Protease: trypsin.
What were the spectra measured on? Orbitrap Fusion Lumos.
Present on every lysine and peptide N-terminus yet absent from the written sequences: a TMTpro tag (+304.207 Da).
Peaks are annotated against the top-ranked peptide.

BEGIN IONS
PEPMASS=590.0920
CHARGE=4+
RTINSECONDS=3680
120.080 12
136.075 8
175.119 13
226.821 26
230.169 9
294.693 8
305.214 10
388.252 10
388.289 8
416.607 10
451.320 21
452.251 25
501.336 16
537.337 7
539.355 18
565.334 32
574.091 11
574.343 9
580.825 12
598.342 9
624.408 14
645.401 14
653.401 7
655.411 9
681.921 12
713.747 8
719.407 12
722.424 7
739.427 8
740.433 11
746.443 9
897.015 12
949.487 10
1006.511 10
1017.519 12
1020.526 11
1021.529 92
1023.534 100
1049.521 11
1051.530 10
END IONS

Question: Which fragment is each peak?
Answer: F immonium 120.080 | y_2 2+ 294.693 | cleaved tag 305.214 | y_6 3+ 416.607 | y_1 451.320 | b_1 452.251 | b_2-CH4SO 501.336 | a_2 537.337 | y_4 2+ 539.355 | b_2 565.334 | precursor-CH4SO 4+ 574.091 | precursor-CH4SO 4+ 13C 574.343 | y_11 3+ 598.342 | y_6 2+ 624.408 | y_3 645.401 | b_4-CH4SO 655.411 | y_7 2+ 681.921 | b_4 719.407 | y_8 2+ 746.443 | y_11 2+ 897.015

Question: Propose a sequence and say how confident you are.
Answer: M(+15.99)IPGFEDGIKGHK, 99%

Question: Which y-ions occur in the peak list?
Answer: y1, y2, y3, y4, y6, y7, y8 and y11.

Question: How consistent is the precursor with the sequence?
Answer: The calculated value is m/z 590.0921, and the resulting error is -0.2 ppm.